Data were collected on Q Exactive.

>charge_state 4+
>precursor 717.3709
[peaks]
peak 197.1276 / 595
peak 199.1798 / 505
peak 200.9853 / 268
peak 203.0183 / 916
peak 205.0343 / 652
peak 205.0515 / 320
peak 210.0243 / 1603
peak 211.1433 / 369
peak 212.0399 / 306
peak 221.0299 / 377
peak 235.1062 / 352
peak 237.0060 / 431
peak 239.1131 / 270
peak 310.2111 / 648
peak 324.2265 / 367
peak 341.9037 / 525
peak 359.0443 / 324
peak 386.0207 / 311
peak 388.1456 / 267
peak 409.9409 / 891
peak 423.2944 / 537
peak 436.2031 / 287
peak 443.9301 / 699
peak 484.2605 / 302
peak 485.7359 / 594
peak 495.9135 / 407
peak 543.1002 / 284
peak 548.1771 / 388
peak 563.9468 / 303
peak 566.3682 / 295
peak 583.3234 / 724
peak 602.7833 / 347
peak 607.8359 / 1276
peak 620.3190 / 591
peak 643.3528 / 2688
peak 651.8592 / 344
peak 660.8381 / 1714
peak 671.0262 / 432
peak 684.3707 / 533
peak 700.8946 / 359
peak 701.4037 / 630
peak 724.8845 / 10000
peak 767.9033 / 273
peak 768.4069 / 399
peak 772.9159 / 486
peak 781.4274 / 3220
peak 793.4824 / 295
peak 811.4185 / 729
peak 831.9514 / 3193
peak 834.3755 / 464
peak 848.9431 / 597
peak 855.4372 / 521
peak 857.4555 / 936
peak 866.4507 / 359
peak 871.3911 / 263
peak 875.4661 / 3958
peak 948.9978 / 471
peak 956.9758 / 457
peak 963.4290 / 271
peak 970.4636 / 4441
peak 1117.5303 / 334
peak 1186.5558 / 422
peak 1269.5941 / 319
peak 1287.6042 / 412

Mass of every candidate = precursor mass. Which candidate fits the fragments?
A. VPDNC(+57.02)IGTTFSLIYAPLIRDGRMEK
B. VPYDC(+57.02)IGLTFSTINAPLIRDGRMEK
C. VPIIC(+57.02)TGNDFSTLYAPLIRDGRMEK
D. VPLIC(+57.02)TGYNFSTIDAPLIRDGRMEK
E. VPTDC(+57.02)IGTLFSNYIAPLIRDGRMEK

VPIIC(+57.02)TGNDFSTLYAPLIRDGRMEK, listed as C.

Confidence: firm
Peak annotations: b2 at 197.1276; int. PI at 211.1433; int. FS at 235.1062; b3 at 310.2111; int. PII at 324.2265; int. TGND at 388.1456; b4 at 423.2944; int. PIIC(+57.02) at 484.2605; b5 at 583.3234; y10++ at 607.8359; y5 at 620.3190; y11++ at 643.3528; b6 at 684.3707; y12++ at 724.8845; y13-NH3++ at 772.9159; y13++ at 781.4274; y14++ at 831.9514; b8 at 855.4372; y15++ at 875.4661; y16++ at 948.9978; b9 at 970.4636; b10 at 1117.5303; b11-H2O at 1186.5558; b12-H2O at 1287.6042